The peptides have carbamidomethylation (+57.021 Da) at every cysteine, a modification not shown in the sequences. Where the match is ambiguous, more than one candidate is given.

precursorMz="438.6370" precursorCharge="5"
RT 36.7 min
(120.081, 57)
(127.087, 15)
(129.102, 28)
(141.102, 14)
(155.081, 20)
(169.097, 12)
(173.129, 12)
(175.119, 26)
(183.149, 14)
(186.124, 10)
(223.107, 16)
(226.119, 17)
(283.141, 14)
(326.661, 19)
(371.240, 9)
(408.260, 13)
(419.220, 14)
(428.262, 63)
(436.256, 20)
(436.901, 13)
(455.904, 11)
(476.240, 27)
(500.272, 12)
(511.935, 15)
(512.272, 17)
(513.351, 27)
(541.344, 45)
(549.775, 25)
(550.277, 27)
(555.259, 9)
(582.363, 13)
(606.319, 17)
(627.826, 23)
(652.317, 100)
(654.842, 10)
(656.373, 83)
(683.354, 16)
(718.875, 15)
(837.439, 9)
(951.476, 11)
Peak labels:
y1 +R: 175.119
y4 +HQD: 555.259
y5 +P: 652.317
y5++: 326.661
y7 +GK: 837.439
y7++: 419.220
y8 +N: 951.476
y8++: 476.240
y9++ +F: 549.775
y10++ +L: 606.319
y11++ +P: 654.842
y11+++: 436.901
y12++ +G: 683.354
y12+++: 455.904
y13++ +A: 718.875
y14+++ +P: 511.935
y15+++ +D: 550.277
b3 +RIT: 371.240
b3++: 186.124
b4 +G: 428.262
b5 +L: 541.344
b6 +D: 656.373
b2-NH3++: 127.087
a5: 513.351
int PA-CO: 141.102
int GP: 155.081
int PA: 169.097
int PAG: 226.119
int PAGPL: 436.256
Imm-F: 120.081
y14+++ M+1: 512.272
Possible identities:
1) RITGLDPAGPLFNGKPHQDR 99%
Modified residues: none | Elemental formula: C96H153N31O28 | Precursor mass error: -0.7 ppm | Bonds covered: 14 of 19 | Order taken from the database: R1-T3, G14-K15, H17-D19

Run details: This sample is of Homo sapiens origin. MS/MS fragmentation: HCD.